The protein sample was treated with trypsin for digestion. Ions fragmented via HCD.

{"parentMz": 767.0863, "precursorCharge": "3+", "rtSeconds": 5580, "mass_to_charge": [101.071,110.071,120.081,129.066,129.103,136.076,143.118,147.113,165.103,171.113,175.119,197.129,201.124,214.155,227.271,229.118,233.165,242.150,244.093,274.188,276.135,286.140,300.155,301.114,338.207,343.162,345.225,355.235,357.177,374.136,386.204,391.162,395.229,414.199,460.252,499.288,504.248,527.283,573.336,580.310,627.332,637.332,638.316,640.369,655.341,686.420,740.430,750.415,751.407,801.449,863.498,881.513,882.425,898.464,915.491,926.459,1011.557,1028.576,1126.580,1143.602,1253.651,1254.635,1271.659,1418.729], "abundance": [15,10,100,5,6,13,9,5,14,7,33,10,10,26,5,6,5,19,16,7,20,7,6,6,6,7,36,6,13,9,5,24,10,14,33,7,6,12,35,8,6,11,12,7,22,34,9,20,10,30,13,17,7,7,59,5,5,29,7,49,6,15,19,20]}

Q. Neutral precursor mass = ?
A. The m/z less the proton mass (1.00728), all multiplied by 3, is 2298.237 Da.

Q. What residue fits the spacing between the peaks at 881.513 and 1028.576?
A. gap=147.063; residue=phenylalanine (F); residue mass=147.068

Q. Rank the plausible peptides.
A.
- QIIGADGLIFQDLNDLIDAVR - 0.99

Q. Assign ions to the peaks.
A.
* 120.081 = imm. F
* 915.491 = y8
* 1143.602 = y10
* 345.225 = y3
* 573.336 = y5
* 686.420 = y6
* 460.252 = y4
* 175.119 = y1
* 801.449 = y7
* 1028.576 = b10
* 214.155 = a2
* 391.162 = internal-FQD
* 655.341 = b7
* 1418.729 = y12
* 276.135 = internal-FQ
* 750.415 = b8-H2O
* 1271.659 = b12
* 242.150 = b2
* 881.513 = b9
* 244.093 = internal-QD
* 101.071 = a1
* 1254.635 = b12-NH3
* 863.498 = b9-H2O
* 357.177 = internal-QDL
* 638.316 = b7-NH3
* 637.332 = b7-H2O
* 395.229 = b4-NH3
* 201.124 = internal-DL-CO
* 143.118 = internal-IG-CO
* 580.310 = b6-H2O
* 343.162 = internal-DLN
* 286.140 = internal-DGL
* 898.464 = y8-NH3
* 274.188 = y2
* 1126.580 = y10-NH3
* 171.113 = internal-IG
* 627.332 = y11-H2O++
* 355.235 = b3
* 338.207 = b3-NH3
* 229.118 = internal-DL
* 300.155 = internal-IDA
* 1253.651 = b12-H2O
* 301.114 = internal-GADG
* 504.248 = internal-IFQD
* 129.066 = internal-GA
* 1011.557 = b10-NH3

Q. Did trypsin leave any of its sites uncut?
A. None.

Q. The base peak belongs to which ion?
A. That peak, m/z 120.081, is imm. F: the immonium ion of phenylalanine.

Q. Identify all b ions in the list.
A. b2, b3, b7, b9, b10 and b12.